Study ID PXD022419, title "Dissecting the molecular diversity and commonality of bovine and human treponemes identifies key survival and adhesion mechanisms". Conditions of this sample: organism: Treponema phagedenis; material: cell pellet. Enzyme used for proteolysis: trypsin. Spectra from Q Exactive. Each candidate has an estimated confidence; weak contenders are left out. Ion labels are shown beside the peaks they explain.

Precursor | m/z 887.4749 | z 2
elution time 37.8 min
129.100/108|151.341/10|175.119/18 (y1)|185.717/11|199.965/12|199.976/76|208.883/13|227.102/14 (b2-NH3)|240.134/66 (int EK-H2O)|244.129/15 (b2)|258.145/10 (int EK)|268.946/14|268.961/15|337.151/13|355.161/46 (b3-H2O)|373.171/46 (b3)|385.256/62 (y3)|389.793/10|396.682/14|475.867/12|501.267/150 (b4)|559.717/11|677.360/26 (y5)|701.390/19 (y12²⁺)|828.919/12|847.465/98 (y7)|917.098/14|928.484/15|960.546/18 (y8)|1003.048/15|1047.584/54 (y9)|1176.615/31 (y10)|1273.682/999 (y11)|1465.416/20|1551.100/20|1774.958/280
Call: KDEKPESIAVYEPIR
ID confidence: 99%
PTMs: none
Chemical formula: C79H128N20O26
Calculated mass: 1772.9309 Da
Intensity explained: 71%
Bond coverage: 10 of 14
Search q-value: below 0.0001
Measured neutral mass: 1772.935 Da
Stretches of unproven order: K1-D2, A9-V10, Y11-E12, P13-I14